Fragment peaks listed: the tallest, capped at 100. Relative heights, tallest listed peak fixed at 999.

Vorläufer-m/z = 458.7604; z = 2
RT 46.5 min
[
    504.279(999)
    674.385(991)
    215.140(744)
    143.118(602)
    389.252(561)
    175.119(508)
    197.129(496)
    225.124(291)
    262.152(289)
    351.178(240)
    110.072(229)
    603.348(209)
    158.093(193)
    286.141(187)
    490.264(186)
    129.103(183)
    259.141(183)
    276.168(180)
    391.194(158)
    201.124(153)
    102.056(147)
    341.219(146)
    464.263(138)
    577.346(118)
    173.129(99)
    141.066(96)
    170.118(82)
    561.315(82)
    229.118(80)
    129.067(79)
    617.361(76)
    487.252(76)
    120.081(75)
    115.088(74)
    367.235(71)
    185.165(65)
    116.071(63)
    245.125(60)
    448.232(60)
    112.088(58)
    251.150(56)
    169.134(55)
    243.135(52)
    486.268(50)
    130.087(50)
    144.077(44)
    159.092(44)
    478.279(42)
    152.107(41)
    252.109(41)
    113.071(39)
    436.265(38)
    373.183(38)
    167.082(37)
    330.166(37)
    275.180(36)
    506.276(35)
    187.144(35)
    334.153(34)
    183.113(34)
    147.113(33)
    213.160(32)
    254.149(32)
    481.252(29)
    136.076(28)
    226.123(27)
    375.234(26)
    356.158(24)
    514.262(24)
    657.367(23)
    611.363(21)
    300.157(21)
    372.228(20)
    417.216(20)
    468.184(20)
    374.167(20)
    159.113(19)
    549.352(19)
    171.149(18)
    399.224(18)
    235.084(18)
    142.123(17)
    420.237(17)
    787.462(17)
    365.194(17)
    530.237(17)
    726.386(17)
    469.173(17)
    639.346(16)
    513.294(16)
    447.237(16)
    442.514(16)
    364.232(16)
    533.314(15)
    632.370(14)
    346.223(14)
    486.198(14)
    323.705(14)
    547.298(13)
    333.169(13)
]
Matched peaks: 175.119 is y1 +R, 276.168 is y2 +T, 389.252 is y3 +L, 504.279 is y4 +D, 617.361 is y5 +I, 674.385 is y6 +G, 243.135 is b2 +EL, 300.157 is b3 +G, 158.093 is y1-NH3, 259.141 is y2-NH3, 372.228 is y3-NH3, 486.268 is y4-H2O, 487.252 is y4-NH3, 225.124 is b2-H2O, 102.056 is a1, 215.140 is a2, 201.124 is internal ID-CO, 229.118 is internal ID, 286.141 is internal GID, 330.166 is internal DLT, 399.224 is internal LGID, 112.088 is imm R-NH3
Candidates:
1) ELGIDLTR (0.99)
Mods: none | Calculated monoisotopic mass: 915.5025 Da | Intensity explained: 51% | Cleavages seen: 6 of 7 | Protein: MBL fold metallo-hydrolase (FUT82_13275, A0A0B7GRV1) | Protein positions: 85-92 | Measured neutral mass: 915.506 Da
Likely interfering peptide: VNHILPVLVESR/3 at m/z 459.28, with 262.152 is y2, 351.178 is b3, 391.194 is y3, 464.263 is b4, 490.264 is y4, 577.346 is b5, 603.348 is y5

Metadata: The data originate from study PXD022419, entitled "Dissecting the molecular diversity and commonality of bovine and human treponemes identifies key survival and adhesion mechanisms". Conditions of this sample: material: cell pellet. Protease: trypsin. Tandem mass spectra were obtained on Q Exactive.